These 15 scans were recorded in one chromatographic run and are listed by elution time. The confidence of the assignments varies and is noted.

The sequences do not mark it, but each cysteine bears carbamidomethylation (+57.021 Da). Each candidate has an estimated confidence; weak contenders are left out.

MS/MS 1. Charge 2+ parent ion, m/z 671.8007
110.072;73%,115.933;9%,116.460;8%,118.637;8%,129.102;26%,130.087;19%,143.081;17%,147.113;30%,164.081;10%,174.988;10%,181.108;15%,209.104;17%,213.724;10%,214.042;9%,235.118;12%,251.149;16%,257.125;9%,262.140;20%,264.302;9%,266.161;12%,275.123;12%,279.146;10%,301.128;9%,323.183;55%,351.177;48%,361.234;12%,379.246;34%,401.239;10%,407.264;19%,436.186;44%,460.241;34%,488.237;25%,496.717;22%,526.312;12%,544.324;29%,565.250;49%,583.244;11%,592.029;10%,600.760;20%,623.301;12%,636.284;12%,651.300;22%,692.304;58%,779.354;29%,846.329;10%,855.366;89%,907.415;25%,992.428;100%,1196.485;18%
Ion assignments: none
Matches: no peptide assigned

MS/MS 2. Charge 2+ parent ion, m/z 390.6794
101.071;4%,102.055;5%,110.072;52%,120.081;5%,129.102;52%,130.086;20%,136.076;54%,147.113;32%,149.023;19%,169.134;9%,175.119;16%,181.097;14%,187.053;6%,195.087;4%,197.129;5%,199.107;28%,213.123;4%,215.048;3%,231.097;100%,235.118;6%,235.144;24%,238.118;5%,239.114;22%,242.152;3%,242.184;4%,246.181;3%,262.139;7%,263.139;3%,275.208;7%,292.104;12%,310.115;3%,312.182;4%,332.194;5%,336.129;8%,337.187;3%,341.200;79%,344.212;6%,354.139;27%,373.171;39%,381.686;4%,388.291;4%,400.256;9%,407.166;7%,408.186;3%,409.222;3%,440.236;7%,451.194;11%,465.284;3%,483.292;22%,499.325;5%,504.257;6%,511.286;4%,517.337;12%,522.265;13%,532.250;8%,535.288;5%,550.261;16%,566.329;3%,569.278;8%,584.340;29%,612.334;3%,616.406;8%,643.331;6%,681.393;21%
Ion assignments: none
Matches: unknown

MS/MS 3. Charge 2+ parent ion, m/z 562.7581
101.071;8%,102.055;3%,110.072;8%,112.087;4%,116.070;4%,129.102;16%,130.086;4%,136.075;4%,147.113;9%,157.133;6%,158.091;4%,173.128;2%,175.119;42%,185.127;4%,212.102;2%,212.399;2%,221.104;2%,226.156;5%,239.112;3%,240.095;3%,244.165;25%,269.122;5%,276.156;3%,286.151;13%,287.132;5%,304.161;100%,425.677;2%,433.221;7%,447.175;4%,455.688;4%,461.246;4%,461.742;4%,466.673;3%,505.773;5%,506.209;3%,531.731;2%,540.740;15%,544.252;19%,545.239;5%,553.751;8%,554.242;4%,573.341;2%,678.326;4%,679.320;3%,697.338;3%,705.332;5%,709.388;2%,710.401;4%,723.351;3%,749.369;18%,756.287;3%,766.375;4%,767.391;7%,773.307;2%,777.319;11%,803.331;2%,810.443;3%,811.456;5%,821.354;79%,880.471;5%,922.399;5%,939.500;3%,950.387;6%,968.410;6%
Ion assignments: none
Matches: unidentified

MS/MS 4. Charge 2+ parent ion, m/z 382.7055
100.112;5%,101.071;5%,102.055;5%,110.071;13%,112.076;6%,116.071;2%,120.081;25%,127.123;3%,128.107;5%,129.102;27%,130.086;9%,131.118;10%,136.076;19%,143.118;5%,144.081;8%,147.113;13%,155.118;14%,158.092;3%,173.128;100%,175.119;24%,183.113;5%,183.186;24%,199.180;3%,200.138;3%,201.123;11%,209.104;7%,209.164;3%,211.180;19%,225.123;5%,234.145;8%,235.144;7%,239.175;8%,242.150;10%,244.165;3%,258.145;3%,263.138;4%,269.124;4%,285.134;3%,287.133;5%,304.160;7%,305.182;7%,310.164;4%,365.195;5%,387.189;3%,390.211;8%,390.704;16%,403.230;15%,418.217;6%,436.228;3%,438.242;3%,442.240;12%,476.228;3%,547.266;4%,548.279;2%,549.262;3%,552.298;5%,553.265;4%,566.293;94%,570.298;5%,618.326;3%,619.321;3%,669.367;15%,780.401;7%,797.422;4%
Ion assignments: none
Matches: unknown

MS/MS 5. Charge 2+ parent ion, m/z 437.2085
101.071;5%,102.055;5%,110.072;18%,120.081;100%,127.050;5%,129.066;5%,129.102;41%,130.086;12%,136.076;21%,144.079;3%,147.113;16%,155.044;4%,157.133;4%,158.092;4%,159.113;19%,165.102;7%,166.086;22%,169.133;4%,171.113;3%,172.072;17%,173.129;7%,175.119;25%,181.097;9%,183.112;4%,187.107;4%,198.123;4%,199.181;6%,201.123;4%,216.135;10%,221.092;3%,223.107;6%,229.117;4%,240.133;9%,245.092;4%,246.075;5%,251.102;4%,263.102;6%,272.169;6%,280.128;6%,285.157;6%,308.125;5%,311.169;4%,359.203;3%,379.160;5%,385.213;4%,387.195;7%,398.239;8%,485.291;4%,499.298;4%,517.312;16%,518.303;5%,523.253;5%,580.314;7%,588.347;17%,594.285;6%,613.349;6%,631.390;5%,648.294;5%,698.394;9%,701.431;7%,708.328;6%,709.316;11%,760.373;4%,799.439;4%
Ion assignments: none
Matches: unassigned

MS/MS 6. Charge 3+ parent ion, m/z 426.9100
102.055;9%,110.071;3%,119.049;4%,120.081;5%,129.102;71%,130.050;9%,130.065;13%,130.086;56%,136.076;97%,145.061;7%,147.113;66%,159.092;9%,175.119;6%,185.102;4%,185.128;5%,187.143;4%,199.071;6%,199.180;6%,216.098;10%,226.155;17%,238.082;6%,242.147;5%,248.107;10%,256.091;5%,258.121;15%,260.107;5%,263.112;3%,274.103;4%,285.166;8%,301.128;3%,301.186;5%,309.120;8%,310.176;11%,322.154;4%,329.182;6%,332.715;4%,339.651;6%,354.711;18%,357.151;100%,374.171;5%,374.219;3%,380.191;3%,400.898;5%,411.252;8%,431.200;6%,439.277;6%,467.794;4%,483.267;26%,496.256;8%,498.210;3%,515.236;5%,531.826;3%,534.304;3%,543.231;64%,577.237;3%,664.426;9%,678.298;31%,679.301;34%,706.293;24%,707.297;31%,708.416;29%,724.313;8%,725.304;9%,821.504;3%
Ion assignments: none
Matches: not identified

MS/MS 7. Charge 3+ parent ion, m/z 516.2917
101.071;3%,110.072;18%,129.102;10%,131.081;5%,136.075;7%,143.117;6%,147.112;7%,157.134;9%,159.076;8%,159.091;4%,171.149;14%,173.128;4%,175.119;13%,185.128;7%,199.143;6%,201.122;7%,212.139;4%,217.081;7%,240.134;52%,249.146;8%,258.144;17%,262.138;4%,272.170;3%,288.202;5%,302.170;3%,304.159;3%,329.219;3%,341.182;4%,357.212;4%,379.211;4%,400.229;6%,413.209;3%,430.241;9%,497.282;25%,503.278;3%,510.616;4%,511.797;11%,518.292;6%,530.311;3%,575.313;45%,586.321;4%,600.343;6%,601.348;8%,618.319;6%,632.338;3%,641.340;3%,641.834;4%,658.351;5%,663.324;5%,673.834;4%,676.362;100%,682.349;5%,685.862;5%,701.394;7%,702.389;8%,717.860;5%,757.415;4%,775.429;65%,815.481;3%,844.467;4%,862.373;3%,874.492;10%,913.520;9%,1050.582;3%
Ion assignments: none
Matches: no reliable match
A peptide near this m/z would explain some peaks: GTVVTGTLER (2+, m/z 516.79): 159.08: b2, 175.12: y1, 258.14: b3, 304.16: y2, 357.21: b4, 518.29: y4, 575.31: y5, 676.36: y6, 775.43: y7

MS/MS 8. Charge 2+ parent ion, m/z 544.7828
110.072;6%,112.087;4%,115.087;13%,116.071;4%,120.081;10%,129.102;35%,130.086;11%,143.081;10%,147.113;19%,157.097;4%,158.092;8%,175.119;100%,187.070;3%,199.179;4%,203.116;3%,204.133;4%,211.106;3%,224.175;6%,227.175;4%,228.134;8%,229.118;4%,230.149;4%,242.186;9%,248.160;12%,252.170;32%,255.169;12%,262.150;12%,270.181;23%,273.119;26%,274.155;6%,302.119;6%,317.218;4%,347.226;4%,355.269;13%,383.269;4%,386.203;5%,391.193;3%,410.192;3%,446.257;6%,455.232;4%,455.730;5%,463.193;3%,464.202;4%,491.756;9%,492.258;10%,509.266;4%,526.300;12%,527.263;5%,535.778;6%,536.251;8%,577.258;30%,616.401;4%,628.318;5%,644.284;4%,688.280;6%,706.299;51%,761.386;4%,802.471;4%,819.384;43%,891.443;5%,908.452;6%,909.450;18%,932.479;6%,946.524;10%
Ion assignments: none
Matches: no confident match

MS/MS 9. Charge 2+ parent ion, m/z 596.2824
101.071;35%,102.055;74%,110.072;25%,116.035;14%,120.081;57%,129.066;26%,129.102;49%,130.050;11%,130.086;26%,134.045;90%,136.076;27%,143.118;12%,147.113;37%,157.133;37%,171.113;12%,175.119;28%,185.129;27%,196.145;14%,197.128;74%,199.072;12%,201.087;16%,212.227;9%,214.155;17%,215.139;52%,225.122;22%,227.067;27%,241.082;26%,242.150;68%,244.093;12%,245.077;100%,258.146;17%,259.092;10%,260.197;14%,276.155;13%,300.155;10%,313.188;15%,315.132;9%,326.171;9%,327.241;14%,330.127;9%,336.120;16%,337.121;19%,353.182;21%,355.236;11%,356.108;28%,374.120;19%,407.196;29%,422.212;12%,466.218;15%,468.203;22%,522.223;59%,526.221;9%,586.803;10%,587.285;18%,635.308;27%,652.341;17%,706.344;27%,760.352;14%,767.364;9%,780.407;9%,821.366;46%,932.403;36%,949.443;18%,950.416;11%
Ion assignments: none
Matches: unknown

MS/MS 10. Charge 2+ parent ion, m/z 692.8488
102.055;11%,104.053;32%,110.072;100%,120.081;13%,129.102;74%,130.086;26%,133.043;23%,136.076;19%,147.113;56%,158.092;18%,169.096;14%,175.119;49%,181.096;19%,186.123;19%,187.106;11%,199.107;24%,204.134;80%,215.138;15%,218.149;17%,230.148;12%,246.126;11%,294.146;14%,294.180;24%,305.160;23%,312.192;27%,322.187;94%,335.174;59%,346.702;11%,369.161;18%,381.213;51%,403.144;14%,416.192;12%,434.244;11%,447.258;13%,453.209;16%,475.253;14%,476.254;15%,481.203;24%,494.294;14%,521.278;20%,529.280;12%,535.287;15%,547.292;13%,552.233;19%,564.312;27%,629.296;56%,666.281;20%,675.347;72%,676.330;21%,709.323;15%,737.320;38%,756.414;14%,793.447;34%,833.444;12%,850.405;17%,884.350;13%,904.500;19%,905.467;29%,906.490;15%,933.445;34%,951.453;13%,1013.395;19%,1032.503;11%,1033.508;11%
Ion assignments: 147.11: y1 +K, 737.32: y6, 369.16: y6^2, 850.41: y7 +I, 951.45: y8 +T, 434.24: b4, 535.29: b5 +T, 129.10: y1-H2O, 130.09: y1-NH3, 230.15: y2-H2O, 933.45: y8-H2O, 133.04: imm(C(cam)), 136.08: imm(Y)
Matches: {"KAYATITNNCTK": "likely, 65%"}

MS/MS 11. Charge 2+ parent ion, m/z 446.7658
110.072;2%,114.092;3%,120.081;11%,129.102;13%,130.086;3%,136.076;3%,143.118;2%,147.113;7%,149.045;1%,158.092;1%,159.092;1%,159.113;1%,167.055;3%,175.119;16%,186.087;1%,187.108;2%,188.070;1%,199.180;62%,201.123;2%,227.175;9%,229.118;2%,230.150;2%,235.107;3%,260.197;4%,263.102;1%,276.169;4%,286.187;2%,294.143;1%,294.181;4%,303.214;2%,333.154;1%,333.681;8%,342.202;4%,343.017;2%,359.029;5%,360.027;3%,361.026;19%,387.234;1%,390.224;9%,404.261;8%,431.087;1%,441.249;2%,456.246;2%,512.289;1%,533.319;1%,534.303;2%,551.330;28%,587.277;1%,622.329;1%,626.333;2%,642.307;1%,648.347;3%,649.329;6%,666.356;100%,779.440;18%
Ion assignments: 175.12: y1 +R, 303.21: y2 +K, 666.36: y5 +SFE, 333.68: y5^2, 779.44: y6 +I, 390.22: y6^2, 227.18: b2 +II, 158.09: y1-NH3, 286.19: y2-NH3, 648.35: y5-H2O, 649.33: y5-NH3, 199.18: a2, 201.12: int. IS, 235.11: int. SF, 120.08: imm(F)
Matches: {"IISFEKR": "long shot, 20%", "IIREAYK": "long shot, 5%"}

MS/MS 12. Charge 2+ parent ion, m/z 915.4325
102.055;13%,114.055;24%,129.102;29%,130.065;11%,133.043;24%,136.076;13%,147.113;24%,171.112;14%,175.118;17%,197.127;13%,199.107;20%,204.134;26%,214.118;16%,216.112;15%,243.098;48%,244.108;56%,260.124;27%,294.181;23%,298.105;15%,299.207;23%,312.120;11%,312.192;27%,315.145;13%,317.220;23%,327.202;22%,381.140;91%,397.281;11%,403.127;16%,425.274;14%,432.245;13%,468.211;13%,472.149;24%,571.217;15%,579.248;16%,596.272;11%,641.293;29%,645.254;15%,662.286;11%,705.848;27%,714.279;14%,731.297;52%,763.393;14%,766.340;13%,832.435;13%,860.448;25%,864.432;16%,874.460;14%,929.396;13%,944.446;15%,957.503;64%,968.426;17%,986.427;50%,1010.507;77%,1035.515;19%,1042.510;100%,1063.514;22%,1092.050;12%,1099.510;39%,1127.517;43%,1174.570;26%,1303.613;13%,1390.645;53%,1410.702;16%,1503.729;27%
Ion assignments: none
Matches: not identified

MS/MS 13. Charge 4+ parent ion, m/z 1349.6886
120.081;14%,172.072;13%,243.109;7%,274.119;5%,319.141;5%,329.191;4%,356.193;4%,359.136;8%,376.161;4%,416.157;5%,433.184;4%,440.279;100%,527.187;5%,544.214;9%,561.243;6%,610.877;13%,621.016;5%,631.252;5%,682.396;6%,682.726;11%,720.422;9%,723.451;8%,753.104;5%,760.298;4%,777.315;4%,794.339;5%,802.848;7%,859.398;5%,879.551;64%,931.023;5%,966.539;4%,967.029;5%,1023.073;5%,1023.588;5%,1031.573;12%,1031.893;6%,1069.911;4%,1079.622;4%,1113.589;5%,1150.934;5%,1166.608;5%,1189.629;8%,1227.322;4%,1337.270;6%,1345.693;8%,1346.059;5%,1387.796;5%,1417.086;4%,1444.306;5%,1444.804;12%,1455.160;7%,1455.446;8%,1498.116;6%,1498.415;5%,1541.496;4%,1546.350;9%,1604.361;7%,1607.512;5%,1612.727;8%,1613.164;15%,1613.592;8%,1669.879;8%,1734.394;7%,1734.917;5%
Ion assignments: none
Matches: no peptide assigned

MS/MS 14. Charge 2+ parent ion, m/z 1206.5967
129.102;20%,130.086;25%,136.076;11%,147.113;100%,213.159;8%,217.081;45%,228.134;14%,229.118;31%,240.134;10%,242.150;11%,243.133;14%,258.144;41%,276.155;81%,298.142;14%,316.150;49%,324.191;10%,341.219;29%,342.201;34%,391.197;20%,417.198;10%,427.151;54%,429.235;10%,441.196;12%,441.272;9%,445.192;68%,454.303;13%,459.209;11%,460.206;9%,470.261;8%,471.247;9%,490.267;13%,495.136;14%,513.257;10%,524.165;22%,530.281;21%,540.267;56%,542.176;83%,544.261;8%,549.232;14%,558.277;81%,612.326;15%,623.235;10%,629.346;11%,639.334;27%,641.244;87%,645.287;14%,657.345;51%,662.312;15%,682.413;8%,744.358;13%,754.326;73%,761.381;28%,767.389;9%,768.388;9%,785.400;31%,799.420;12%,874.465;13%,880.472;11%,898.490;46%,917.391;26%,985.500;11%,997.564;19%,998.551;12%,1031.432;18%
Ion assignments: none
Matches: no confident match

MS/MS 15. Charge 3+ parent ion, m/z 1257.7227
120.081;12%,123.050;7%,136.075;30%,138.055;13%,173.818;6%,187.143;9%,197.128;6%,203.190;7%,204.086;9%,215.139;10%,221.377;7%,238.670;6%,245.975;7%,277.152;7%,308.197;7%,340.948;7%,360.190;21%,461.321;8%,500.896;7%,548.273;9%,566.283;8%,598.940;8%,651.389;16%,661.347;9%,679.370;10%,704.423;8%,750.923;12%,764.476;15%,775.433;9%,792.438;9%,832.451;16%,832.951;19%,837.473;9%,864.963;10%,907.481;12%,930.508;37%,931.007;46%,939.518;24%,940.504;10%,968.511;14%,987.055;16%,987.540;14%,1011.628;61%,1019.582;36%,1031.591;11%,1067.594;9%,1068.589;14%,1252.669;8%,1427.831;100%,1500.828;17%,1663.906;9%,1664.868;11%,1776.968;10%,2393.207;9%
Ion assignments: none
Matches: unknown

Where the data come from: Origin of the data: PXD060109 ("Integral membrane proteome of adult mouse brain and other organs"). Species: Mus musculus. Label-free quantitative proteomics of integral membrane fractions from brain and other organs of adult wild-type mice, used to compare the abundance of calcium transport systems (PMCA, NCX, SERCA) across tissues. There is one run per tissue. The protease here was trypsin.